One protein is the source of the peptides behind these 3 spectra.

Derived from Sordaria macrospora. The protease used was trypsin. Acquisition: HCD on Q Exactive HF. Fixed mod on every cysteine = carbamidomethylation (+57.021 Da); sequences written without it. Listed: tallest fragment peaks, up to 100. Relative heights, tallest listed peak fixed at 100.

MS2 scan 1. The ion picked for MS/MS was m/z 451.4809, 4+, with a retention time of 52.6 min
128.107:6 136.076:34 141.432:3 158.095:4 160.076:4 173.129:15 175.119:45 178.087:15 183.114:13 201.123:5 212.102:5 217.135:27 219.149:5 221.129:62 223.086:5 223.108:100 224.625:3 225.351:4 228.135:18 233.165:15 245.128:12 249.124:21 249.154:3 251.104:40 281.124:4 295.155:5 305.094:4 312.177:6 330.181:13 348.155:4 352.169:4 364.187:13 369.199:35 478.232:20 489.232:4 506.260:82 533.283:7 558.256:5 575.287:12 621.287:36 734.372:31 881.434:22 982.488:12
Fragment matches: immonium Y = 136.076, y1-NH3 = 158.095, internal-VT-CO = 173.129, y1 = 175.119, internal-VT-H2O = 183.114, internal-VT = 201.123, internal-NP = 212.102, internal-PF-CO = 217.135, internal-TF-CO = 221.129, a2 = 223.108, internal-IN = 228.135, internal-PF = 245.128, internal-TF = 249.124, b2 = 251.104, y2-NH3 = 295.155, y2 = 312.177, y3-NH3 = 352.169, b3 = 364.187, y3 = 369.199, b4 = 478.232, y4-NH3 = 489.232, y4 = 506.260, b5-NH3 = 558.256, b5 = 575.287, y5 = 621.287, y6 = 734.372, y7 = 881.434, y8 = 982.488
Putative peptide: SYINPFVTFLDHGHR
Est. probability: 99%

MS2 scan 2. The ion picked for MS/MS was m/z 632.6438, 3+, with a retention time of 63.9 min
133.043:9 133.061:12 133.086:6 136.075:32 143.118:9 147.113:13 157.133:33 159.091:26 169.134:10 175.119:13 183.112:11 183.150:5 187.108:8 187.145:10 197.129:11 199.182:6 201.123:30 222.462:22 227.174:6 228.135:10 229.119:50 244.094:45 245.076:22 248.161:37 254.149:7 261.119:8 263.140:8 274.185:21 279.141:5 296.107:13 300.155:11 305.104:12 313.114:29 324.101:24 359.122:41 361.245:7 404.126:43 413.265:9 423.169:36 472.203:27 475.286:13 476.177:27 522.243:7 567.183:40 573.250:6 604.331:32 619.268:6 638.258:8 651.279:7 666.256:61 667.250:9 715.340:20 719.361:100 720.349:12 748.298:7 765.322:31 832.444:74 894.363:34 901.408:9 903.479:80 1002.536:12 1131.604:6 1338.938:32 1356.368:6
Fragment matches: immonium C(cam) = 133.043, immonium Y = 136.075, y1 = 147.113, internal-VE-CO = 201.123, internal-NL = 228.135, internal-VE = 229.119, b2 = 244.094, internal-DE = 245.076, y2 = 248.161, internal-YV = 263.140, internal-CY-CO = 296.107, internal-EVA = 300.155, internal-CY = 324.101, internal-DEN = 359.122, y3 = 361.245, b3 = 404.126, internal-CYV = 423.169, internal-IDEN = 472.203, y4 = 475.286, internal-CYVV = 522.243, b4 = 567.183, y5 = 604.331, a5 = 638.258, b5 = 666.256, y6 = 719.361, b6-NH3 = 748.298, b6 = 765.322, y7 = 832.444, b7 = 894.363, y8 = 903.479, y9 = 1002.536, y10 = 1131.604
Putative peptide: DQCYVVEVAIDENLTK
Est. probability: 99%

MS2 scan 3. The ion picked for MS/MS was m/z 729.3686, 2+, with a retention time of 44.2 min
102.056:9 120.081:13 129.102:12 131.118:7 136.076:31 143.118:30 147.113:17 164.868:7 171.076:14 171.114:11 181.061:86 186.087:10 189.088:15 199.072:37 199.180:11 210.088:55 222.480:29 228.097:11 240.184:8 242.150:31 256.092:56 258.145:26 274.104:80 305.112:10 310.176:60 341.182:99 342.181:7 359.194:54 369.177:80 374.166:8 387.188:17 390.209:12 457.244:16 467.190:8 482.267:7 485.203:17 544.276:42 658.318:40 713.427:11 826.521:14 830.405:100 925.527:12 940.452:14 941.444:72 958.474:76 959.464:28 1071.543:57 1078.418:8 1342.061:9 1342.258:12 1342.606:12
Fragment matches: a1 = 102.056, immonium F = 120.081, y1-H2O = 129.102, immonium Y = 136.076, internal-GL-CO = 143.118, y1 = 147.113, internal-GL = 171.114, internal-AN = 186.087, a2 = 189.088, b2-H2O = 199.072, internal-LQ = 242.150, b3-H2O = 256.092, internal-SGL = 258.145, b3 = 274.104, y2 = 310.176, a4 = 359.194, b4-H2O = 369.177, internal-TANS = 374.166, b4 = 387.188, y3 = 457.244, b5-H2O = 482.267, y4 = 544.276, y5 = 658.318, y7 = 830.405, y8-H2O = 940.452, y8-NH3 = 941.444, y8 = 958.474, y9 = 1071.543
Putative peptide: ESGLLQTANSFYK
Est. probability: 99%

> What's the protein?
Protein transport protein SEC24 (SMACR_03493, A0A8S8ZGI0).

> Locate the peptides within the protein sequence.
SYINPFVTFLDHGHR (273-287), ESGLLQTANSFYK (505-517), DQCYVVEVAIDENLTK (624-639).

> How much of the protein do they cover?
5% (44 of 944 residues).